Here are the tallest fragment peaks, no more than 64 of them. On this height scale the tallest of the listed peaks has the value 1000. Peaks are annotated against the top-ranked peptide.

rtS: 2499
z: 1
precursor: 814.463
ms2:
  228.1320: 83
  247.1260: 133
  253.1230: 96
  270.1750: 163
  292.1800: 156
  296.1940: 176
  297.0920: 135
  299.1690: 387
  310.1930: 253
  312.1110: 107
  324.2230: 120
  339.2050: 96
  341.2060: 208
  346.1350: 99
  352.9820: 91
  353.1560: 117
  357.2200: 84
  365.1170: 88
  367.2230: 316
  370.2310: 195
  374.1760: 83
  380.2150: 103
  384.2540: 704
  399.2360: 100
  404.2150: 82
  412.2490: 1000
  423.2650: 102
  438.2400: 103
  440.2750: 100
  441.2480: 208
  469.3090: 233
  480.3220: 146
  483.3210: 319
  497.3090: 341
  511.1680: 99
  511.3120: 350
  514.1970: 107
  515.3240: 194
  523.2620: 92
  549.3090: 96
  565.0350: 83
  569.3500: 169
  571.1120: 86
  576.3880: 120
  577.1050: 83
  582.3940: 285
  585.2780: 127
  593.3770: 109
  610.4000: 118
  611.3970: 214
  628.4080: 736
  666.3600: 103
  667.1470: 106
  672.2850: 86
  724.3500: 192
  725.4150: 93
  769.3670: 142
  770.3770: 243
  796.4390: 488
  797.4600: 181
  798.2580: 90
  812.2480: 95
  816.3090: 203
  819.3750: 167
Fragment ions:
int. AVG	228.1320
y2	247.1260
b4	299.1690
a5	384.2540
b5	412.2490
b6	511.3120
y8-H2O	725.4150
precursor-H2O	796.4390
precursor-NH3	797.4600
Interpretation: AAVGLVGDL
Confidence: fairly confident
Runners-up: IGAGLVDVA (doubtful)
More than one peptide fits the precursor and some of the fragments.
Modified residues: none | Monoisotopic mass: 813.4596 Da | Matched intensity: 29% | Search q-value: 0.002 | From protein: Importin subunit beta-1 (KPNB1, Q14974) | Position in protein: 669-677 | Organism: Homo sapiens | Neutral mass: 813.456 Da | Residues the ladder does not order: A1-G4, D8-L9

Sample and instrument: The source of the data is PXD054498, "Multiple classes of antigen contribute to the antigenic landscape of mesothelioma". Taxonomy: Homo sapiens. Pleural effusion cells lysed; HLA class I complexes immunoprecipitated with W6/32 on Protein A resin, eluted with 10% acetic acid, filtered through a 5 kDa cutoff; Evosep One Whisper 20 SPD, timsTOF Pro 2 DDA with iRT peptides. The sample: material: pleural effusion cells; clinical group: epithelioid malignant pleural mesothelioma; extract: HLA class I peptides (W6/32 immunoprecipitation). Data were acquired on peptides that had not been treated with a protease. Instrument for these spectra: Bruker Daltonics timsTOF series.